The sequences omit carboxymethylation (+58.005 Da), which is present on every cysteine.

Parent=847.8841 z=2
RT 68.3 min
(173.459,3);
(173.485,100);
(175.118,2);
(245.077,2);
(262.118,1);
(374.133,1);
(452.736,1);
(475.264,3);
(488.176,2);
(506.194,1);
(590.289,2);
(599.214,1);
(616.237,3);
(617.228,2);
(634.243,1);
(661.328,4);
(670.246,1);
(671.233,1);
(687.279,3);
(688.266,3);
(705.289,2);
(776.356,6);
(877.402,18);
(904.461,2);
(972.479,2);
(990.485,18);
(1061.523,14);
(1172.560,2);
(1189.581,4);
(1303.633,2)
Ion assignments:
ion	m/z
y1+ +R	175.118
y4+ +NSV	475.264
y5+ +D	590.289
y6+ +A	661.328
y7+ +D	776.356
y8+ +T	877.402
y9+ +L	990.485
y10+ +A	1061.523
y11+ +Q	1189.581
y12+ +N	1303.633
b2+ +ED	245.077
b4+ +FN	506.194
b5+ +Q	634.243
b6+ +A	705.289
y9-H2O+	972.479
y11-NH3+	1172.560
b3-H2O+	374.133
b4-H2O+	488.176
b5-H2O+	616.237
b5-NH3+	617.228
b6-H2O+	687.279
b6-NH3+	688.266
internal FN	262.118
Match: EDFNQALTDADNSVR (high, 99%)
Formula: C69H107N21O29
Theoretical neutral mass: 1693.7544 Da
Mass error: -0.4 ppm
Explained intensity: 47%
Bonds covered: 11 of 14

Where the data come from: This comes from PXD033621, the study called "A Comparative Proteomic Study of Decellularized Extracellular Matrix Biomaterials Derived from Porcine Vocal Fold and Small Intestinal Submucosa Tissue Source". Sample: Sus scrofa. Recorded for this sample: material: vocal fold; treatment: decellularized. The digestion used trypsin. Mass spectrometer: Orbitrap Fusion.